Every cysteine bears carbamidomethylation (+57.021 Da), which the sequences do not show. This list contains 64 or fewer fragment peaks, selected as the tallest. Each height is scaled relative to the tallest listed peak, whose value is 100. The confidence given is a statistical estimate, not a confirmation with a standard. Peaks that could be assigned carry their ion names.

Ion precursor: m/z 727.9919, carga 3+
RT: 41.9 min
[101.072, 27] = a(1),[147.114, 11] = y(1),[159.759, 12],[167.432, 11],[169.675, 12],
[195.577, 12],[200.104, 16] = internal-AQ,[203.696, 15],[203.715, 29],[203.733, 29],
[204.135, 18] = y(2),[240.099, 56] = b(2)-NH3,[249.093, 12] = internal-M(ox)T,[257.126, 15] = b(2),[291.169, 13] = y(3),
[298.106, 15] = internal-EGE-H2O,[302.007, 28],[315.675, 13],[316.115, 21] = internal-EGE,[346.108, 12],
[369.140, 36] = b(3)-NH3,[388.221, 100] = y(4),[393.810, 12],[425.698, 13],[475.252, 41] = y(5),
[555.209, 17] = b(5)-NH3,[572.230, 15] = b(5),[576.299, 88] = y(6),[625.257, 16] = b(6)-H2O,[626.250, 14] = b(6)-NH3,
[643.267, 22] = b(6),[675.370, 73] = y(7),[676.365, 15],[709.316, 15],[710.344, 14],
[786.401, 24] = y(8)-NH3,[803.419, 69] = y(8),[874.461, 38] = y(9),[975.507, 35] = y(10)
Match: QQEGEASSQDM(ox)TAQVTSPSGK
Match probability: 0.99
Next best: none found
Chemical formula: C85H140N26O39S
Backbone bonds with an ion: 13 of 20
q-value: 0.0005
Measured neutral mass: 2180.954 Da
Stretches of unproven order: E3-E5, S7-M11

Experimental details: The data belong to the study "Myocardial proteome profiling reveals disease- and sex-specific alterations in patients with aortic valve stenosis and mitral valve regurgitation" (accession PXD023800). This one is from Homo sapiens. Sample details: run type: pooled QC; method: Q Exactive HF-X, label-free data-dependent acquisition, unfractionated. Enzyme used for proteolysis: trypsin. Fragmentation technique: HCD.